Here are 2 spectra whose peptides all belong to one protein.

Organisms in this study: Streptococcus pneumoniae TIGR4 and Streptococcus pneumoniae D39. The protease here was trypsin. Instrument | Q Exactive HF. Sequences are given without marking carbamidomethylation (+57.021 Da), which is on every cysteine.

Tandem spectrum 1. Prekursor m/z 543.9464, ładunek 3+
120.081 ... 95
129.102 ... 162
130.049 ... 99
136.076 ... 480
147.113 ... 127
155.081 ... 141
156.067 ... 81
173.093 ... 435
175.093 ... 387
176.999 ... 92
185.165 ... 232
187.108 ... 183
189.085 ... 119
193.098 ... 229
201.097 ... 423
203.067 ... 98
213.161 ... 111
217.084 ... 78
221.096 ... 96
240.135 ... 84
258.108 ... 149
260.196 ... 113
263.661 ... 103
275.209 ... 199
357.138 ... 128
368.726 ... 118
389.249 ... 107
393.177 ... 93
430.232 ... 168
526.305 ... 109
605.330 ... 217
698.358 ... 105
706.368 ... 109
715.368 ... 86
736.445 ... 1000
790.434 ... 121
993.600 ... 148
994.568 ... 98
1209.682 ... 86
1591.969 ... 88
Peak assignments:
  136.076 imm. Y
  173.093 a2+
  258.108 b3+
  263.661 y4++
  368.726 y6++
  389.249 y3+
  526.305 y4+
  605.330 y11++
  706.368 y13-H2O++
  715.368 y13++
  736.445 y6+
  993.600 y9+
  1209.682 y11+
Peptide call: AEGYSEGTVPLHTLR, probability 99%

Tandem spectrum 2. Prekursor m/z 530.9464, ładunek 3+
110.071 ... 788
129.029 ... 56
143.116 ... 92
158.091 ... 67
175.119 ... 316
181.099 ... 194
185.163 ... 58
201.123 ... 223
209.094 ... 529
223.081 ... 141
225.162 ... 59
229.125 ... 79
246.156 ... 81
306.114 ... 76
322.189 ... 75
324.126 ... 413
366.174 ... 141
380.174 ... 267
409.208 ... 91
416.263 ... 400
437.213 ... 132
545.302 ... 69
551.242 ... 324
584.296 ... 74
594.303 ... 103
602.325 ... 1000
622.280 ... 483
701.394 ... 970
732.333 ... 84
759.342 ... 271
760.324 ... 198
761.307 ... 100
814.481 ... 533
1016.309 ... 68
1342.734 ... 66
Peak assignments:
  110.071 imm. H
  158.091 y1-NH3+
  175.119 y1+
  209.094 b2-NH3+
  246.156 y2+
  322.189 int. AHL
  380.174 b7-H2O++
  416.263 y4+
  437.213 b8-NH3++
  545.302 y5+
  551.242 b5-H2O+
  602.325 y6+
  622.280 b6-H2O+
  701.394 y7+
  759.342 b7-H2O+
  760.324 b7-NH3+
  814.481 y8+
Peptide call: QPDLDAHLVGEGIAR, probability 99%

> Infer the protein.
Small ribosomal subunit protein uS3 (rpsC, Q04MN0, Streptococcus pneumoniae).

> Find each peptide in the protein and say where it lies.
QPDLDAHLVGEGIAR (107-121), AEGYSEGTVPLHTLR (164-178).

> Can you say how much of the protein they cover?
A total of 30 of 217 residues (14%).